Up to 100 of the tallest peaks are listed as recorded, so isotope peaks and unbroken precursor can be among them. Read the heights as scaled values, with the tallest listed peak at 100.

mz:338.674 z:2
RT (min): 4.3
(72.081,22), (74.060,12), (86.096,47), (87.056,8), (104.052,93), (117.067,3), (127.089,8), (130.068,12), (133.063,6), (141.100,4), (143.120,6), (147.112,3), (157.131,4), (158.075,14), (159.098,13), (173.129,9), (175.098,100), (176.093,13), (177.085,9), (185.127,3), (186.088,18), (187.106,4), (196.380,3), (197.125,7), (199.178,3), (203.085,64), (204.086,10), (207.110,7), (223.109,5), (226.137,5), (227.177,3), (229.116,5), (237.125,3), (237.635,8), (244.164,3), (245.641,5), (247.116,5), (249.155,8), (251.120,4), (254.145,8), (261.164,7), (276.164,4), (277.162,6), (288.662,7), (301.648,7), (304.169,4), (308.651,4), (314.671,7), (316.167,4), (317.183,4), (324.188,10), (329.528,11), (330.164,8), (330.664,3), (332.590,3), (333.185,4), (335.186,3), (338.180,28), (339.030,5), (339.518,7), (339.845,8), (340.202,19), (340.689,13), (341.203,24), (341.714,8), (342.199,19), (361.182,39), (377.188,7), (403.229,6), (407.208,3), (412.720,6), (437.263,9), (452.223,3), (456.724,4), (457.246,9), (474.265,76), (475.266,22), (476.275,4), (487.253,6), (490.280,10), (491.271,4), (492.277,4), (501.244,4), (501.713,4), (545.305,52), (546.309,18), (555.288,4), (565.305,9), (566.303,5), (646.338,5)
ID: MAAAQGK (high, 90%)
Elemental formula: C27H49N9O9S | Calculated monoisotopic mass: 675.3374 Da | Intensity explained: 34% | Cleavages seen: 4 of 6 | Residues the ladder does not order: A4-G6
Fragment ions:
y1	147.112
y4	403.229
y5	474.265
y5++	237.635
y6	545.305
b2	203.085
y2-NH3	187.106
y5-NH3	457.246
precursor-NH3++	330.164
Imm-M	104.052
b2 isotope	204.086
precursor-NH3++ isotope	330.664
y5 isotope	475.266
y6 isotope	546.309

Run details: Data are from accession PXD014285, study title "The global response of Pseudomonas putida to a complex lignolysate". The sample was taken from Pseudomonas putida KT2440. Pseudomonas putida KT2440 was grown on a lignin-derived liquor from sorghum biomass (BCD liquor) and on a model aromatic compound to compare global protein responses. Proteomics of cell pellets was compared across culture conditions and growth times. Experimental condition: strain: KT2440; material: cell pellet; time: 10 hours. Proteins were proteolysed with trypsin. What were the spectra measured on? 6550 iFunnel Q-TOF LC/MS.